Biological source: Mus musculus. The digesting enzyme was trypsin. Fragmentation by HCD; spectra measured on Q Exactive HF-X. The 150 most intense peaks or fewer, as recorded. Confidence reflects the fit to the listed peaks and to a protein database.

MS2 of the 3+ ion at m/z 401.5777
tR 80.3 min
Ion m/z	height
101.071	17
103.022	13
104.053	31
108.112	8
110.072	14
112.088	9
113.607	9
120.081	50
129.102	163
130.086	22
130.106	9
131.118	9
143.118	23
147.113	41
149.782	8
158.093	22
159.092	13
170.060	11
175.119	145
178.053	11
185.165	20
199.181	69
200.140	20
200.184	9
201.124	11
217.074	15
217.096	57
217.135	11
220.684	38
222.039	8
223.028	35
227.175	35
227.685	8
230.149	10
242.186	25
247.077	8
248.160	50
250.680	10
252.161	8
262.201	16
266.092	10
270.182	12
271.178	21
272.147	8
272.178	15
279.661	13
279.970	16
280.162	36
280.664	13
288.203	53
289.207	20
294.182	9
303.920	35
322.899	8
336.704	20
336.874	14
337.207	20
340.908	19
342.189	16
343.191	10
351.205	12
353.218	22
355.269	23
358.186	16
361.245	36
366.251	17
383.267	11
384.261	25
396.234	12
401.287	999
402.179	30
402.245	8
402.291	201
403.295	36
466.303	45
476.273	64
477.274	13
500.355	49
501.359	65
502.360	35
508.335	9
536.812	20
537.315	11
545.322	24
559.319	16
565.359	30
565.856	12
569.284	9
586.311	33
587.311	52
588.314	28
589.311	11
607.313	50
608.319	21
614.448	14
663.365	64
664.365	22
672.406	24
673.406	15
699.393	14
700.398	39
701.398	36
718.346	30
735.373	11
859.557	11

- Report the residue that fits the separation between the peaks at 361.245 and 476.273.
  The separation is 115.028, consistent with aspartate (D) at residue mass 115.027.

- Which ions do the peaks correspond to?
  147.113 = y1, 248.160 = y2, 361.245 = y3, 476.273 = y4, 607.313 = y5, 735.373 = y6, 545.322 = y9^2, 242.186 = b2, 355.269 = b3, 129.102 = y1-H2O, 130.086 = y1-NH3, 230.149 = y2-H2O, 718.346 = y6-NH3, 536.812 = y9-NH3^2, 101.071 = Q immonium, 104.053 = M immonium, 130.106 = y1-H2O isotope, 477.274 = y4 isotope, 537.315 = y9-NH3^2 isotope, 608.319 = y5 isotope

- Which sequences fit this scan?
  1. LKLLQMDLTK [firm]
Further peaks fit a co-eluting peptide: ANRPFLVLIR/3 at m/z 400.25, with 175.119 = y1, 288.203 = y2, 342.189 = b3, 401.287 = y3, 500.355 = y4, 586.311 = b5, 699.393 = b6